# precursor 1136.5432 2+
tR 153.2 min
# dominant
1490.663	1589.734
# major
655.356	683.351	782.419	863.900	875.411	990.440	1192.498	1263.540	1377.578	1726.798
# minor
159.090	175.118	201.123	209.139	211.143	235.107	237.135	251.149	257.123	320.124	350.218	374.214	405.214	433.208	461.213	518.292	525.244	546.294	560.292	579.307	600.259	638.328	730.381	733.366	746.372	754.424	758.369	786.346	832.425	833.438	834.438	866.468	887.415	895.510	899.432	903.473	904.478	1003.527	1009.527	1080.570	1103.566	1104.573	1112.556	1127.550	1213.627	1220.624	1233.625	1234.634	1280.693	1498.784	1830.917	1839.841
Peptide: FGDILHVINASDDEWWQAR
Confidence: 0.99
Modified residues: none
Formula: C103H146N28O31
Precursor error: +0.4 ppm
Intensity explained: 69%
From protein: Disks large homolog 1 (Dlg1, Q811D0)
Observed mass: 2271.072 Da
Peak labels: 1490.663 [y12] | 1589.734 [y13] | 1377.578 [y11] | 683.351 [b6] | 782.419 [b7] | 1726.798 [y14] | 875.411 [y6] | 1263.540 [y10] | 1192.498 [y9] | 655.356 [a6] | 990.440 [y7] | 863.900 [y14++] | 320.124 [b3] | 754.424 [a7] | 175.118 [y1] | 237.135 [internal HV] | 209.139 [internal HV-CO] | 895.510 [b8] | 405.214 [a4] | 746.372 [y5] | 350.218 [internal LHV] | 433.208 [b4] | 251.149 [internal LH] | 546.294 [b5] | 159.090 [imm(W)] | 1080.570 [b10] | 518.292 [a5] | 560.292 [y4] | 374.214 [y3]

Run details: Sampled organism(s): Mus musculus. Sample conditions: genotype: wild type. The protease used was trypsin. The instrument in this experiment was Q Exactive Plus; ions were fragmented by HCD.